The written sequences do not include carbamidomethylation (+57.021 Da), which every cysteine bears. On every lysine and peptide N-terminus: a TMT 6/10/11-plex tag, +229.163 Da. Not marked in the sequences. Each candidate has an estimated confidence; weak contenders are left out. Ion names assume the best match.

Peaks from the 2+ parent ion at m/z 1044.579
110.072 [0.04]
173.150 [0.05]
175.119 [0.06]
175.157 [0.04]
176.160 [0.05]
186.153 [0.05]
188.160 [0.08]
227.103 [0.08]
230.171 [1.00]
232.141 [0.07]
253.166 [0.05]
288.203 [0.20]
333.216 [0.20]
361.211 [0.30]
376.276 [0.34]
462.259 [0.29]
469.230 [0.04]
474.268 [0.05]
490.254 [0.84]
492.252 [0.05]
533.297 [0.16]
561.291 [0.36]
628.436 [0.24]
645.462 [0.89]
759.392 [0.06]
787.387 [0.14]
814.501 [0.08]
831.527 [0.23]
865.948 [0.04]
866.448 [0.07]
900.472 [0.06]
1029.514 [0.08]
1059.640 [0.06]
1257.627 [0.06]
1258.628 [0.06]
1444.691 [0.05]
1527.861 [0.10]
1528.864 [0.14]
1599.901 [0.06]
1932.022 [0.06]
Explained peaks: 227.103 -> int(PE), 230.171 -> cleaved tag, 333.216 -> a1, 361.211 -> b1, 376.276 -> y1, 462.259 -> a2, 469.230 -> int(PEIE), 490.254 -> b2, 533.297 -> a3, 561.291 -> b3, 628.436 -> y3-NH3, 645.462 -> y3, 759.392 -> a5, 787.387 -> b5, 814.501 -> y5-NH3, 831.527 -> y5, 900.472 -> b6, 1029.514 -> b7, 1059.640 -> y7, 1257.627 -> b9, 1258.628 -> b9 M+1, 1527.861 -> y11, 1528.864 -> y11 M+1
Rank 1: MEAPEIELDADLRK
Confidence in the match: 99%
Runners-up: none
Formula: C85[13C]8H156N20[15N]2O29S; Matched intensity: 84%; Backbone bonds with an ion: 9 of 13; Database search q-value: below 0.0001; Protein: Titin (Ttn, A2ASS6); Protein positions: 26891-26904; Protein's organism: Mus musculus; Neutral mass: 2087.143 Da

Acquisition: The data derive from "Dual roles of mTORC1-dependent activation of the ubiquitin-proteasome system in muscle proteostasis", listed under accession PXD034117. In terms of species, the sample is from Mus musculus. The sample: material: skeletal muscle. Proteins were cut into peptides with trypsin. Data acquired on Q Exactive HF.